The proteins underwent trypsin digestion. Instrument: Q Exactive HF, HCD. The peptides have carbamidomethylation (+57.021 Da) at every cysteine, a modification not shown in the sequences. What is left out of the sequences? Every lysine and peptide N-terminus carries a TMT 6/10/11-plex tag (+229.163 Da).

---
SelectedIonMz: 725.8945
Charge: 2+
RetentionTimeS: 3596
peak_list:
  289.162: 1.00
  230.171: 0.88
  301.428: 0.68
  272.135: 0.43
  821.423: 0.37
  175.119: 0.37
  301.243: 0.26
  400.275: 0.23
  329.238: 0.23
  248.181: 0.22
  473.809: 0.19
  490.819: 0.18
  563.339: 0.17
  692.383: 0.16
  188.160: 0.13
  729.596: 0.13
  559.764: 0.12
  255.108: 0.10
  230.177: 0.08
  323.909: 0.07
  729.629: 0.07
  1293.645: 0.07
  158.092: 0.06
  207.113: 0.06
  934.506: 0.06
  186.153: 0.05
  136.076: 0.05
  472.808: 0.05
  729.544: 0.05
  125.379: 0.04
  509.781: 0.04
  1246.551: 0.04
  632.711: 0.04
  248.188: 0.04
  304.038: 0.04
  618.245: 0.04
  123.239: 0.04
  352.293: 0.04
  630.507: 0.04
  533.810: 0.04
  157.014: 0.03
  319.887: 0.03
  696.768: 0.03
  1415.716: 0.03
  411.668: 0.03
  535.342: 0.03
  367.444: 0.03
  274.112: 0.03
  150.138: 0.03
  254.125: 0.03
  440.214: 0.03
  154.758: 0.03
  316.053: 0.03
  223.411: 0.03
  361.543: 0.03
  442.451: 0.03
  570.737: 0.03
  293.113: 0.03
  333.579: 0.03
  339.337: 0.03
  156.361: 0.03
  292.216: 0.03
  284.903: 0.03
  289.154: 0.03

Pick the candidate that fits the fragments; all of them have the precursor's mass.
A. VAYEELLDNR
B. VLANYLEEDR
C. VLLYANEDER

Answer A: VAYEELLDNR.

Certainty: confident, 99%
Matched peaks:
* 136.076 = immonium Y
* 158.092 = y(1)-NH3
* 175.119 = y(1)
* 230.171 = whole tag
* 272.135 = y(2)-NH3
* 289.162 = y(2)
* 293.113 = int. YE
* 301.243 = a(1)
* 329.238 = b(1)
* 400.275 = b(2)
* 535.342 = a(3)
* 563.339 = b(3)
* 692.383 = b(4)
* 821.423 = b(5)
* 934.506 = b(6)